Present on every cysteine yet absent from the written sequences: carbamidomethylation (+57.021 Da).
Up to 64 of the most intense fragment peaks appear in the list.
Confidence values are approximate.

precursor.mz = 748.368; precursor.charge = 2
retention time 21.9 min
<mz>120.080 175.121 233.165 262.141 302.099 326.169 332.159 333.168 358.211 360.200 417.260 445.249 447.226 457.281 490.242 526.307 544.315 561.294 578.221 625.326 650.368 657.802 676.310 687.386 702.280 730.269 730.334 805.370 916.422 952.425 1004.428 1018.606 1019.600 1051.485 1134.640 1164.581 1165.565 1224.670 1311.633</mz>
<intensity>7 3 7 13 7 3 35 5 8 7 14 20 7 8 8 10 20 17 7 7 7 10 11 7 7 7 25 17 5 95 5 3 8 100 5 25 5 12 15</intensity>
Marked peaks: 262.141 = y(2) +DK, 490.242 = y(4) +DI, 561.294 = y(5) +A, 676.310 = y(6) +D, 805.370 = y(7) +E, 952.425 = y(8) +F, 1051.485 = y(9) +V, 1164.581 = y(10) +I, 1311.633 = y(11) +F, 332.159 = b(3) +SPF, 445.249 = b(4) +I, 544.315 = b(5) +V, 526.307 = b(5)-H2O, 302.099 = int DAD, 358.211 = int PFI, 457.281 = int PFIV, 120.080 = F immonium
Peptide: SPFIVFEDADIDK
Match probability: 99%
Lower-ranked matches: n/a
Elemental formula: C69H102N14O23
Bond coverage: 9 of 12
Order taken from the database: S1-P2, D10-I11, D12-K13

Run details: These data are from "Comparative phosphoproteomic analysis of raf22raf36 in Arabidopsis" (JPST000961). The sample was obtained from Arabidopsis thaliana. The protease used was trypsin. Instrument | TripleTOF 5600.